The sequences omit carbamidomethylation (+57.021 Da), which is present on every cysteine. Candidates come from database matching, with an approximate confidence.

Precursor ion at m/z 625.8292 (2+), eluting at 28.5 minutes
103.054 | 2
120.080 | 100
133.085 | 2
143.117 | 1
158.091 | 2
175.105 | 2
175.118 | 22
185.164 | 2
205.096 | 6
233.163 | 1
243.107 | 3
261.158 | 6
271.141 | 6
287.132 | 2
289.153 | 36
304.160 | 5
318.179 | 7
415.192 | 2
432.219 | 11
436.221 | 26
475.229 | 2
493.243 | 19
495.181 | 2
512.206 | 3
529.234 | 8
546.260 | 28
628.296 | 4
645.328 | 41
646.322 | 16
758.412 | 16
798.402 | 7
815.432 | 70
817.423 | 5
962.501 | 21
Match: [+27.9949]-FLFGLVNQER, 90%
Modifications: formylation on the N-terminus; Calculated monoisotopic mass: 1249.6455 Da; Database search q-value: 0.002; Protein match: NACHT, LRR and PYD domains-containing protein 3 (Nlrp3, Q8R4B8); Protein positions: 577-586; Organism: Mus musculus
Marked peaks: [(175.118, "y1"), (304.160, "y2"), (432.219, "y3"), (546.260, "y4"), (645.328, "y5"), (758.412, "y6"), (815.432, "y7"), (962.501, "y8"), (289.153, "b2"), (436.221, "b3"), (493.243, "b4"), (158.091, "y1-NH3"), (287.132, "y2-NH3"), (415.192, "y3-NH3"), (529.234, "y4-NH3"), (628.296, "y5-NH3"), (798.402, "y7-NH3"), (271.141, "b2-H2O"), (475.229, "b4-H2O"), (261.158, "a2"), (205.096, "internal FG"), (243.107, "internal NQ"), (318.179, "internal LFG"), (120.080, "imm. F")]

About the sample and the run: In terms of species, the sample is from Mus musculus. Digestion of the proteins employed trypsin. Measured on Q Exactive HF (HCD).